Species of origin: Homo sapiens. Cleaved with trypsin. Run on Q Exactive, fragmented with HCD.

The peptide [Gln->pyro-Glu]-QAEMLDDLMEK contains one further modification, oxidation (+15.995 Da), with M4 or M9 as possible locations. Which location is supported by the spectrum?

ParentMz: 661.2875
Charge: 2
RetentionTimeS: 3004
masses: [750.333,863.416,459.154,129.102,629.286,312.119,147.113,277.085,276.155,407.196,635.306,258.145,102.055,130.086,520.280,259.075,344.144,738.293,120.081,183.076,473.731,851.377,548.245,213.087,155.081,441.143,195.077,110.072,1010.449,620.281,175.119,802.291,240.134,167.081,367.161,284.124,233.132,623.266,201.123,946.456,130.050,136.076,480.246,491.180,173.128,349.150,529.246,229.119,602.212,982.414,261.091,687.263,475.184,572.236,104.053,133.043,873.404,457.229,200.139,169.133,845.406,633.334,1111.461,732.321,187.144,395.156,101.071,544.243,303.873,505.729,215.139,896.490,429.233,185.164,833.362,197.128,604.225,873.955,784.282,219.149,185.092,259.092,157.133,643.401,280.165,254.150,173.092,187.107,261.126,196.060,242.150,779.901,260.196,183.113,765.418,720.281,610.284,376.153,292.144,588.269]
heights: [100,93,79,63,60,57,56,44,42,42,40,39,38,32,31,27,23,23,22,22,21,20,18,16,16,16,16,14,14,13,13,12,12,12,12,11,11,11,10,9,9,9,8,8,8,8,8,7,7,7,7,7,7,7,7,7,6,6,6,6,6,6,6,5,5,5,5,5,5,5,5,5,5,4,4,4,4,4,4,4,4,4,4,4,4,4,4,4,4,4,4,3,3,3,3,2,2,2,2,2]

M4 carries the modification: [Gln->pyro-Glu]-QAEM[Oxidation]LDDLMEK. Fits M4, not M9: b4 at 459.154, y6 at 750.333 and y7 at 863.416.

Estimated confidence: very strong
Peak labels: 101.071 -> Q immonium; 102.055 -> E immonium; 104.053 -> M immonium; 129.102 -> y1-H2O; 130.086 -> y1-NH3; 147.113 -> y1; 155.081 -> a2; 183.076 -> b2; 201.123 -> int. LD-CO; 229.119 -> int. LD; 233.132 -> int. M[Oxidation]L-CO; 258.145 -> y2-H2O; 259.075 -> int. EM[Oxidation]-H2O; 261.091 -> int. ME; 261.126 -> int. M[Oxidation]L; 276.155 -> y2; 277.085 -> int. EM[Oxidation]; 284.124 -> a3; 312.119 -> b3; 344.144 -> int. LDD; 367.161 -> y6-NH3(2+); 376.153 -> int. M[Oxidation]LD; 395.156 -> b4-CH4SO; 407.196 -> y3; 441.143 -> b4-H2O; 457.229 -> int. LDDL; 459.154 -> b4; 473.731 -> y8-CH4SO(2+); 475.184 -> int. DDLM; 491.180 -> int. M[Oxidation]LDD; 505.729 -> y8(2+); 520.280 -> y4; 544.243 -> a5; 572.236 -> b5; 623.266 -> b6-CH4SO; 629.286 -> prec-CH4SO(2+); 635.306 -> y5; 687.263 -> b6; 732.321 -> y6-H2O; 738.293 -> b7-CH4SO; 750.333 -> y6; 784.282 -> b7-H2O; 802.291 -> b7; 845.406 -> y7-H2O; 851.377 -> b8-CH4SO; 863.416 -> y7; 946.456 -> y8-CH4SO; 982.414 -> b9-CH4SO; 1010.449 -> y8; 1111.461 -> b10-CH4SO